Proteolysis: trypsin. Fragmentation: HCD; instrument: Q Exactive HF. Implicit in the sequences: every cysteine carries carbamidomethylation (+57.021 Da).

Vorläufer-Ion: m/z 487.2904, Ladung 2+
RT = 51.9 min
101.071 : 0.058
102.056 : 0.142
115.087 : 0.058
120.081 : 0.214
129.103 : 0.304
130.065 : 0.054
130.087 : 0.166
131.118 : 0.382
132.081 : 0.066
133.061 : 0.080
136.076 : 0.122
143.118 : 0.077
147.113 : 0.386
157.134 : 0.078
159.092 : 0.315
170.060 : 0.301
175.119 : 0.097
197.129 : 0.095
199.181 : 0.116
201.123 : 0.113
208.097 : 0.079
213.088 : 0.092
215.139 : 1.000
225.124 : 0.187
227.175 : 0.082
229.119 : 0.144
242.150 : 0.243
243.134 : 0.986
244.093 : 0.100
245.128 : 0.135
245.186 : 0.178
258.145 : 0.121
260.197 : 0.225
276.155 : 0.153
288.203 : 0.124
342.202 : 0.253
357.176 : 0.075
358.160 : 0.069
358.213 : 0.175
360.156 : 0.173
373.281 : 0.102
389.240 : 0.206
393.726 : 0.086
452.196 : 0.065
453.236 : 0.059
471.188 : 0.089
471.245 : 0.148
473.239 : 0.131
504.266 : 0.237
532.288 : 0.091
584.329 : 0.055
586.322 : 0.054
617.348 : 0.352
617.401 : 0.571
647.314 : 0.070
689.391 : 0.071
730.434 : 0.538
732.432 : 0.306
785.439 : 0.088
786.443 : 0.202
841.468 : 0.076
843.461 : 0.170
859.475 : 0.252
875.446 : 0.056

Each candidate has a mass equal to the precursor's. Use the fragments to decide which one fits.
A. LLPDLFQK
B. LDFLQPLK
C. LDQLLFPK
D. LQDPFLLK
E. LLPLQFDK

The answer is D.

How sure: 98%
Peak identities:
- imm Q, 101.071
- imm F, 120.081
- y1-H2O, 129.103
- y1-NH3, 130.087
- y1, 147.113
- b2-NH3, 225.124
- b2, 242.150
- y2, 260.197
- b3, 357.176
- internal-PFL, 358.213
- internal-DPF, 360.156
- y3, 373.281
- internal-DPFL, 473.239
- y5, 617.401
- y6, 732.432
- y7-NH3, 843.461